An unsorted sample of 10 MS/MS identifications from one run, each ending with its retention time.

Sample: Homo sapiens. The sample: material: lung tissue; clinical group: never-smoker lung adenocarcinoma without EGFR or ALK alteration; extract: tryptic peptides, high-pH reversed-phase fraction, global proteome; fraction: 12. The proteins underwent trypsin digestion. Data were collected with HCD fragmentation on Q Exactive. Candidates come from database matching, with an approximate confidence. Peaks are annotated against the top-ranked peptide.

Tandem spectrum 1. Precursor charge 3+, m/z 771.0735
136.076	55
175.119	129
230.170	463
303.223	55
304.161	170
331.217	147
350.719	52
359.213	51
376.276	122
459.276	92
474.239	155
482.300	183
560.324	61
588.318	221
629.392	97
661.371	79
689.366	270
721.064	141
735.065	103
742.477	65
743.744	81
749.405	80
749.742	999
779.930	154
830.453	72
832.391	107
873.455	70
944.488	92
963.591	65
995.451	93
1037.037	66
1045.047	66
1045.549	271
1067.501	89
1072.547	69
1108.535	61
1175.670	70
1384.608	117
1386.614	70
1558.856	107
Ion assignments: 230.170 -> cleaved tag, 303.223 -> a1, 331.217 -> b1, 376.276 -> y1, 459.276 -> b2, 482.300 -> y6++, 560.324 -> a3, 588.318 -> b3, 629.392 -> y3-NH3, 661.371 -> a4, 689.366 -> b4, 742.477 -> y4-NH3, 749.742 -> parent-CH4SO+++, 873.455 -> b6, 944.488 -> b7, 963.591 -> y6, 1072.547 -> b8, 1175.670 -> y8-CH4SO, 1558.856 -> y12-CH4SO
Leading candidate: (tmt)-TQETPSAQM(ox)EGFLNRK(tmt) 0.99
tR = 113.9 min

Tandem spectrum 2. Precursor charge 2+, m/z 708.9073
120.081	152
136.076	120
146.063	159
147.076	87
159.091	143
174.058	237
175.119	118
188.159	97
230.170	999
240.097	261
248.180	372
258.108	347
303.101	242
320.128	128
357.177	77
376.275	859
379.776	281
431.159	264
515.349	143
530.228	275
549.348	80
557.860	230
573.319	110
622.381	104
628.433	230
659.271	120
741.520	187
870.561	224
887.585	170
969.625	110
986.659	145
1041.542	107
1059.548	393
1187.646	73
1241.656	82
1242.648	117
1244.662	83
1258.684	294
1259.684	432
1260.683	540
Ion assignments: 146.063 -> a1, 174.058 -> b1, 230.170 -> cleaved tag, 240.097 -> internal-EQ-H2O, 258.108 -> internal-EQ, 303.101 -> b2, 357.177 -> internal-EQV, 376.275 -> y1, 379.776 -> y4++, 431.159 -> b3, 515.349 -> y2-NH3, 530.228 -> b4, 549.348 -> y7-NH3++, 557.860 -> y7++, 622.381 -> y8++, 628.433 -> y3-NH3, 659.271 -> b5, 741.520 -> y4-NH3, 870.561 -> y5-NH3, 887.585 -> y5, 969.625 -> y6-NH3, 986.659 -> y6, 1041.542 -> b8
Leading candidate: (ac)-MEQVEILRK(tmt) 0.99
tR = 148.0 min

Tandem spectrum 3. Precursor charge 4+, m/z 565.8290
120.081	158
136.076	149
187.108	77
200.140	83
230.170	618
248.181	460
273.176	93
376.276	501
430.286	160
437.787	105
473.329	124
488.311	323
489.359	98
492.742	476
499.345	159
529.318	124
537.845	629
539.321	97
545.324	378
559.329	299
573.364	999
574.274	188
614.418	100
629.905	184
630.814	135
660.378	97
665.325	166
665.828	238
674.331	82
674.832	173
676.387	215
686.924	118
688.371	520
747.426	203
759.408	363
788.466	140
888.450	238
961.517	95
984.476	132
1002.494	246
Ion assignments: 230.170 -> cleaved tag, 376.276 -> y1, 430.286 -> b2, 437.787 -> y6++, 488.311 -> y7++, 537.845 -> y8++, 559.329 -> b3, 573.364 -> y9++, 614.418 -> y3-NH3, 629.905 -> y10++, 660.378 -> a4, 686.924 -> y11++, 688.371 -> b4, 759.408 -> b5, 888.450 -> b6, 984.476 -> b7-H2O, 1002.494 -> b7
Leading candidate: (tmt)-TVEEAENIAVTSGVVRK(tmt) 0.99
tR = 144.5 min

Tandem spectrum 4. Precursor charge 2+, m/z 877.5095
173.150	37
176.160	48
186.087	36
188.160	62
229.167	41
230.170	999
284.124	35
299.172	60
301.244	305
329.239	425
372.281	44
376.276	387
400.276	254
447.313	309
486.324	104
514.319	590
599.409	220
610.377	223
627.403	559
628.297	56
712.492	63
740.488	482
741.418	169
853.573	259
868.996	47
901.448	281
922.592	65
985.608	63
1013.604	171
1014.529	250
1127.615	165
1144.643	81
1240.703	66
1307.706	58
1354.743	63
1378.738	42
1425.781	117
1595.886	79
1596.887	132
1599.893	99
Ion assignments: 186.087 -> internal-AN, 230.170 -> cleaved tag, 299.172 -> internal-ANL, 301.244 -> a1, 329.239 -> b1, 372.281 -> a2, 376.276 -> y1, 400.276 -> b2, 447.313 -> y2, 486.324 -> a3, 514.319 -> b3, 599.409 -> a4, 610.377 -> y3, 627.403 -> b4, 712.492 -> a5, 740.488 -> b5, 741.418 -> y4, 853.573 -> b6, 868.996 -> parent-NH3++, 901.448 -> y5, 985.608 -> a7, 1013.604 -> b7, 1014.529 -> y6, 1127.615 -> y7, 1144.643 -> b8, 1240.703 -> y8, 1307.706 -> b9, 1354.743 -> y9, 1378.738 -> b10, 1425.781 -> y10
Leading candidate: (tmt)-VANLLLC(cam)MYAK(tmt) 0.99
tR = 173.1 min

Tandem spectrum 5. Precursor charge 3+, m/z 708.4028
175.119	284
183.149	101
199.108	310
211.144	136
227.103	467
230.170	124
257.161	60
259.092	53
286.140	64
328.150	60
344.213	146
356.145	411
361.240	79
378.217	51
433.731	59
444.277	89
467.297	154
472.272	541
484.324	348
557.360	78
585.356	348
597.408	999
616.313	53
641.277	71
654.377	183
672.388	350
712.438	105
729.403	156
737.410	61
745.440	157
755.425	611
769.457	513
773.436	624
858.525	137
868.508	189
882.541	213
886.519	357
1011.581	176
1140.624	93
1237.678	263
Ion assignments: 175.119 -> y1, 183.149 -> internal-LP-CO, 199.108 -> internal-PE-CO, 211.144 -> internal-LP, 227.103 -> internal-PE, 230.170 -> cleaved tag, 257.161 -> y2-NH3, 259.092 -> internal-EE, 286.140 -> internal-LGD, 344.213 -> b1, 356.145 -> internal-PEE, 444.277 -> a2, 467.297 -> y4-NH3, 472.272 -> b2, 484.324 -> y4, 557.360 -> a3, 585.356 -> b3, 597.408 -> y5, 641.277 -> internal-PEELGD, 654.377 -> b4-H2O, 672.388 -> b4, 712.438 -> y6, 745.440 -> a5, 755.425 -> b5-H2O, 769.457 -> y7, 773.436 -> b5, 858.525 -> a6, 868.508 -> b6-H2O, 882.541 -> y8, 886.519 -> b6, 1011.581 -> y9, 1140.624 -> y10, 1237.678 -> y11
Leading candidate: (tmt)-NQLSTLPEELGDLPLVR 0.99
tR = 171.6 min

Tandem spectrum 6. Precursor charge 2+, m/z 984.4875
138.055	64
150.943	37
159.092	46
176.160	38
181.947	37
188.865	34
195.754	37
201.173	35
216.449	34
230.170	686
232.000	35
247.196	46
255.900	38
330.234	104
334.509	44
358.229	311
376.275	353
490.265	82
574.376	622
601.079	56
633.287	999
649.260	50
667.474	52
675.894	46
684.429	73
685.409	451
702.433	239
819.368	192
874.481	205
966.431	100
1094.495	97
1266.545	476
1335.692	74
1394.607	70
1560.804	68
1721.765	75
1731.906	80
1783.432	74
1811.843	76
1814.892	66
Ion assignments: 159.092 -> immonium W, 230.170 -> cleaved tag, 330.234 -> a1, 358.229 -> b1, 376.275 -> y1, 490.265 -> a2, 574.376 -> y3, 633.287 -> b3, 684.429 -> y4-H2O, 685.409 -> y4-NH3, 702.433 -> y4, 819.368 -> b4, 874.481 -> y6, 966.431 -> b5, 1094.495 -> b6, 1266.545 -> b8, 1335.692 -> y9, 1394.607 -> b9
Leading candidate: (tmt)-QC(cam)DWFQGDQPTK(tmt) 0.99
tR = 140.2 min

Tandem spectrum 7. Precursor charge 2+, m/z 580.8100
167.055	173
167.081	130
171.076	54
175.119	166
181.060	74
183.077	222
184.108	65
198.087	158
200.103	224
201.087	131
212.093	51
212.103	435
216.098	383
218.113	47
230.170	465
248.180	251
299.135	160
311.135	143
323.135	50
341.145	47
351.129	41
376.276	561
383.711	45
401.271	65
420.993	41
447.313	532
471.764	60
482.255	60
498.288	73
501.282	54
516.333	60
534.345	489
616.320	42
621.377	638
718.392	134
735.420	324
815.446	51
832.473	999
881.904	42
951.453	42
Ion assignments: 183.077 -> b2-H2O, 184.108 -> internal-PN-CO, 198.087 -> internal-SQ-H2O, 201.087 -> b2, 212.103 -> internal-PN, 216.098 -> internal-SQ, 230.170 -> cleaved tag, 299.135 -> internal-PNS, 311.135 -> b3-H2O, 376.276 -> y1, 447.313 -> y2, 471.764 -> y7-H2O++, 516.333 -> y3-H2O, 534.345 -> y3, 621.377 -> y4, 718.392 -> y5-NH3, 735.420 -> y5, 815.446 -> y6-NH3, 832.473 -> y6
Leading candidate: (ac)-ASQPNSSAK(tmt) 0.99
tR = 82.0 min

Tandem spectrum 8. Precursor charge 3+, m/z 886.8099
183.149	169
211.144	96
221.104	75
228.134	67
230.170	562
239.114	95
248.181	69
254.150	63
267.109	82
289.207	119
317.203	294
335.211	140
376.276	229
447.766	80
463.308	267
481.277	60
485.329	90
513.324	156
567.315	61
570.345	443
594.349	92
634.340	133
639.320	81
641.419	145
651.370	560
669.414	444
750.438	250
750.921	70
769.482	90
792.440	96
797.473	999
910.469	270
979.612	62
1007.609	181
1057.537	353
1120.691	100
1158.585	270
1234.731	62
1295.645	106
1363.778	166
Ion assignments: 183.149 -> internal-PI-CO, 211.144 -> internal-PI, 221.104 -> internal-HT-H2O, 228.134 -> internal-VQ, 230.170 -> cleaved tag, 239.114 -> internal-HT, 254.150 -> internal-PVG, 267.109 -> internal-EH, 289.207 -> a1, 317.203 -> b1, 376.276 -> y1, 463.308 -> y2, 481.277 -> internal-PVGVQ, 485.329 -> a3, 513.324 -> b3, 567.315 -> internal-PILNE, 570.345 -> b4, 594.349 -> y3, 634.340 -> y4-NH3, 639.320 -> y9-H2O++, 641.419 -> a5, 651.370 -> y4, 669.414 -> b5, 750.438 -> y5, 750.921 -> b12++, 769.482 -> a6, 792.440 -> b13-H2O++, 797.473 -> b6, 910.469 -> y6, 979.612 -> a8, 1007.609 -> b8, 1057.537 -> y7, 1120.691 -> b9, 1158.585 -> y8, 1234.731 -> b10, 1295.645 -> y9, 1363.778 -> b11
Leading candidate: (tmt)-SPVGVQPILNEHTFC(cam)VGMSK(tmt) 0.99
tR = 154.5 min

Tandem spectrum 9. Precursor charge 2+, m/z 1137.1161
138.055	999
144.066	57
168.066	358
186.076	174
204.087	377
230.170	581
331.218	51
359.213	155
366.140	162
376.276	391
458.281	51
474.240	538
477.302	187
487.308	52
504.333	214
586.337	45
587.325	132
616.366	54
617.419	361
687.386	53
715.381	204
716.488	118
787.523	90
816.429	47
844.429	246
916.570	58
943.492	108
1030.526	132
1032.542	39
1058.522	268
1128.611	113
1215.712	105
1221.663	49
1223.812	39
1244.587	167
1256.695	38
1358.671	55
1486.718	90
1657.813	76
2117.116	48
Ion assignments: 230.170 -> cleaved tag, 331.218 -> a1, 359.213 -> b1, 376.276 -> y1, 474.240 -> b2, 487.308 -> y2-NH3, 504.333 -> y2, 587.325 -> b3, 617.419 -> y3, 687.386 -> a4, 715.381 -> b4, 716.488 -> y4, 787.523 -> y5, 816.429 -> a5, 844.429 -> b5, 916.570 -> y6, 943.492 -> b6, 1030.526 -> a7, 1058.522 -> b7, 1128.611 -> parent-NH3++, 1215.712 -> y9, 1244.587 -> b9, 1486.718 -> b11
Leading candidate: (tmt)-EDLQEVDGEIEAVLQK(tmt) 0.99
tR = 175.5 min

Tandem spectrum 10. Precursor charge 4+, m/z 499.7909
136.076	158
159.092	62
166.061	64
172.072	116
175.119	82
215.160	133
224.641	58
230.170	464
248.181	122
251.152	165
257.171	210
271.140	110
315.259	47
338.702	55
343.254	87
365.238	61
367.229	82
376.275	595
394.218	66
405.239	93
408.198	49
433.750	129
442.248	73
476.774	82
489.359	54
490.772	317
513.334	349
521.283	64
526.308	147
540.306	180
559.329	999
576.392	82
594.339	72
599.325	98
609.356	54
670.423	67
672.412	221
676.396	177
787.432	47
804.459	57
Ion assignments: 136.076 -> immonium Y, 172.072 -> internal-GN, 230.170 -> cleaved tag, 251.152 -> internal-IH, 257.171 -> y2++, 271.140 -> internal-GNV, 315.259 -> a1, 338.702 -> y3++, 343.254 -> b1, 376.275 -> y1, 394.218 -> y4-NH3++, 405.239 -> b5++, 408.198 -> internal-HGNV, 433.750 -> b6++, 442.248 -> y9+++, 490.772 -> b7++, 513.334 -> y2, 540.306 -> b8++, 559.329 -> b3, 594.339 -> y8++, 672.412 -> b4, 676.396 -> y3, 787.432 -> y4-NH3, 804.459 -> y4
Leading candidate: (tmt)-LTDIHGNVLQYHK(tmt) 0.99
tR = 127.9 min